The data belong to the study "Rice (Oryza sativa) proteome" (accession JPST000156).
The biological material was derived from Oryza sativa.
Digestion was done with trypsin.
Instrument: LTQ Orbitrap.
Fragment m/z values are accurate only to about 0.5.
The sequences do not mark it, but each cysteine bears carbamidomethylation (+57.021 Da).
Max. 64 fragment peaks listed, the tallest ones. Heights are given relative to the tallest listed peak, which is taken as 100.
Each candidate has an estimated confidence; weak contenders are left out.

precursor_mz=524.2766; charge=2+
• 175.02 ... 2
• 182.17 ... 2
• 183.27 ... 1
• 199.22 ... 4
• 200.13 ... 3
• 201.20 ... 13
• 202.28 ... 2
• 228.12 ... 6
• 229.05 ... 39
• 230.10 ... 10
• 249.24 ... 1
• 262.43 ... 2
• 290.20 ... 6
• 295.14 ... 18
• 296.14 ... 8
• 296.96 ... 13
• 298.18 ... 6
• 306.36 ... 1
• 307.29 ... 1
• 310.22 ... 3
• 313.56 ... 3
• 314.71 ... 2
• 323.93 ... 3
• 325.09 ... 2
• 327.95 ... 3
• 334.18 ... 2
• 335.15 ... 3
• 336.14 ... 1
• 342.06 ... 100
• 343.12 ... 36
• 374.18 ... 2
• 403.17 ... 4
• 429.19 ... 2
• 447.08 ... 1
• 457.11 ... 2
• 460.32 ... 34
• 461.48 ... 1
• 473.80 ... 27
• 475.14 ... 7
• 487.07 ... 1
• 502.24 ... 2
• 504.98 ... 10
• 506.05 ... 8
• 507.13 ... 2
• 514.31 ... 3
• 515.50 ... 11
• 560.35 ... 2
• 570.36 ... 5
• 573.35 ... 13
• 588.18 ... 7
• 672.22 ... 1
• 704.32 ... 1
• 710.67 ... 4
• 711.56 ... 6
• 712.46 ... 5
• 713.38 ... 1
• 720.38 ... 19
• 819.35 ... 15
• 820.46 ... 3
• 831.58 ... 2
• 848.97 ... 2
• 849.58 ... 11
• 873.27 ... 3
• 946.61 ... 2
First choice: TPEFLGLDR, 0.99
Modifications: none
Monoisotopic mass: 1046.5397 Da
Error: -1.0 ppm
Intensity explained: 30%
What each peak is: y1 +R at 175.02 | y2 +D at 290.20 | y3 +L at 403.17 | y4 +G at 460.32 | y5 +L at 573.35 | y6 +F at 720.38 | y7 +E at 849.58 | y8(2+) +P at 473.80 | b2 +TP at 199.22 | b4 +EF at 475.14 | b5 +L at 588.18 | b3-18 at 310.22 | b5-18 at 570.36 | precursor-18(2+) at 515.50 | y4 13C at 461.48